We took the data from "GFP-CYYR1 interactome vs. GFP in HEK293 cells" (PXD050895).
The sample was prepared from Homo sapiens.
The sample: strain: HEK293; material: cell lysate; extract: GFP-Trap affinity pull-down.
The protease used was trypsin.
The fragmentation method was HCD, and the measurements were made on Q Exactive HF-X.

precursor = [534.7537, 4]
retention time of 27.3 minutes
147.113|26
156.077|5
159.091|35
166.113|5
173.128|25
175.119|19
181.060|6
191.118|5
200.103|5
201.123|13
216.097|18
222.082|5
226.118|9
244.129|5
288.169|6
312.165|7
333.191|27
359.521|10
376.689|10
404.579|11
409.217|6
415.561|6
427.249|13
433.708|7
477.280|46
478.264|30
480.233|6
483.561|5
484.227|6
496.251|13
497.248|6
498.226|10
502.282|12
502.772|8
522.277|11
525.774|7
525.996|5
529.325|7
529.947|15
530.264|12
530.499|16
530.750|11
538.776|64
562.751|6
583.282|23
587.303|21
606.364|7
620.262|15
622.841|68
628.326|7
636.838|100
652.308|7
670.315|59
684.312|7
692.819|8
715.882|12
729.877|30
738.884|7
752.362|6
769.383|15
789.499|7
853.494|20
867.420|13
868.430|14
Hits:
1. DLRHTENEEDKVSSSSFR [99%]
Modified residues: none
Chemical formula: C87H138N28O35
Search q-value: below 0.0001
Protein: Bifunctional coenzyme A synthase (COASY, Q13057)
Location: 320-337
Organism: Homo sapiens
Precursor neutral mass: 2134.986 Da
Fragment annotation: 670.32 (y(6)), 583.28 (y(5)), 175.12 (y(1)), 530.50 (precursor-NH3⁴⁺), 620.26 (b(10)²⁺), 769.38 (y(7)), 201.12 (a(2)), 496.25 (y(4)), 522.28 (b(4)), 530.75 (precursor-NH3⁴⁺ isotope), 376.69 (b(6)²⁺), 498.23 (b(8)²⁺), 692.82 (y(12)²⁺), 652.31 (y(6)-H2O), 433.71 (b(7)²⁺), 684.31 (b(11)²⁺), 312.17 (b(5)²⁺), 562.75 (b(9)²⁺), 409.22 (y(3)), 752.36 (b(6))